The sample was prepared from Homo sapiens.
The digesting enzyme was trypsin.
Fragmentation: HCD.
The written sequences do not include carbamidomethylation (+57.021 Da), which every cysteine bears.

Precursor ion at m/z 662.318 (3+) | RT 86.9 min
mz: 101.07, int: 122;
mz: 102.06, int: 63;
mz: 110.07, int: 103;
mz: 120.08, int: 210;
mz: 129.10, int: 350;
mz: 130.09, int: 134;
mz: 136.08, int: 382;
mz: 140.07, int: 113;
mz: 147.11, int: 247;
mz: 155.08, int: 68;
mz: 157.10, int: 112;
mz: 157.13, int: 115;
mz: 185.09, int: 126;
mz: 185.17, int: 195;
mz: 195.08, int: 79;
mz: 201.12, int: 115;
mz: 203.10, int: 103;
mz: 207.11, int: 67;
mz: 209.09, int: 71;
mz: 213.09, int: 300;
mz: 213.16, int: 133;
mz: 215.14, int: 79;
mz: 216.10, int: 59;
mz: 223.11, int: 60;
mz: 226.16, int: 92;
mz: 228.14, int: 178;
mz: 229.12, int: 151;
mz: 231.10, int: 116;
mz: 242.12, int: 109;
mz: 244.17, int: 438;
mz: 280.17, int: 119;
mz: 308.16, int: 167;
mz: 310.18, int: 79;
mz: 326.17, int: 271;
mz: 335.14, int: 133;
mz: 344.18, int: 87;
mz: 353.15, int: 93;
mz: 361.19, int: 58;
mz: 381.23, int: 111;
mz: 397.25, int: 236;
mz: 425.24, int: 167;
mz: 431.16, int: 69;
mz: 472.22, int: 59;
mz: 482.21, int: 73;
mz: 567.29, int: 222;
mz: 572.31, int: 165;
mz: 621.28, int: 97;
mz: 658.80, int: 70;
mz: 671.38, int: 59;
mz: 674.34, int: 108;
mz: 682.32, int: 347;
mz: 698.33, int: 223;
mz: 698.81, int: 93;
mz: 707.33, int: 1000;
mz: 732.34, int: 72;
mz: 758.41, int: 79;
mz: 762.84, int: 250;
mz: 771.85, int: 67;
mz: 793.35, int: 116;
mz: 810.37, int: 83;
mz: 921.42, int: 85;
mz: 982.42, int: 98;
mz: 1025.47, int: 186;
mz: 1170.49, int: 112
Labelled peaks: 147.11 is y1, 244.17 is y2, 381.23 is y3, 567.29 is y5, 682.32 is y6, 810.37 is y7, 1025.47 is y9, 658.80 is y12++, 707.33 is y13++, 771.85 is y14++, 231.10 is b2, 344.18 is b3, 129.10 is y1-H2O, 130.09 is y1-NH3, 226.16 is y2-H2O, 793.35 is y7-NH3, 921.42 is y8-NH3, 621.28 is y11-H2O++, 698.33 is y13-H2O++, 698.81 is y13-NH3++, 762.84 is y14-H2O++, 213.09 is b2-H2O, 326.17 is b3-H2O, 425.24 is b4-H2O, 102.06 is a1, 203.10 is a2, 155.08 is PG internal, 185.17 is LV-CO internal, 201.12 is VE-CO internal, 213.16 is LV internal, 215.14 is TL internal, 216.10 is SQ internal, 229.12 is VE internal, 242.12 is PGS internal, 101.07 is imm Q, 110.07 is imm H, 120.08 is imm F
Likeliest peptide: ETLVEPGSFSQQN[+0.9840]GEHPK (confidence 99%)
Mods: deamidation on N13 | Calculated monoisotopic mass: 1983.9174 Da | Protein match: Semaphorin-4D (SEMA4D, Q92854) | Location: 791-808 | Order not shown by the fragments: E1-T2, G7-F9, S10-Q11, G14-E15